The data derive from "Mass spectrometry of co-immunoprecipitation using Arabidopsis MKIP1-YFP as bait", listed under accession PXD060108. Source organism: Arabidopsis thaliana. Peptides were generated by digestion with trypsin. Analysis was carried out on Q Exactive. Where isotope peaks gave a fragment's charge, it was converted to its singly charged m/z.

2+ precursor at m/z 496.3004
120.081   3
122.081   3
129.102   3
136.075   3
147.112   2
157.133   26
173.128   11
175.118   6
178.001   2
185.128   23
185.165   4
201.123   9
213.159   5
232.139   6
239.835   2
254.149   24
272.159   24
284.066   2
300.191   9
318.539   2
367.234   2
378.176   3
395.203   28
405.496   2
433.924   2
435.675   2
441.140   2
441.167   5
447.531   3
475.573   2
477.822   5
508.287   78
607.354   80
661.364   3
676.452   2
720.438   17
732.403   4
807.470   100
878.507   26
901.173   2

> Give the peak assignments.
175.118 -> y1 +R | 232.139 -> y2 +G | 395.203 -> y3 +Y | 508.287 -> y4 +I | 607.354 -> y5 +V | 720.438 -> y6 +L | 807.470 -> y7 +S | 878.507 -> y8 +A | 185.128 -> b2 +LA | 272.159 -> b3 +S | 378.176 -> y3-NH3 | 254.149 -> b3-H2O | 367.234 -> b4-H2O | 157.133 -> a2 | 173.128 -> int(SL-CO) | 185.165 -> int(LV-CO) | 201.123 -> int(SL) | 213.159 -> int(LV) | 300.191 -> int(SLV) | 136.075 -> immonium Y

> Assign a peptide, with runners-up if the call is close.
LASLVIYGR
Assignment confidence: near certain, 99%

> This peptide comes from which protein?
Ceramide synthase LOH1 (LOH1, Q9LDF2), residues 48 to 56; the same sequence is also encoded elsewhere (other genes: 2).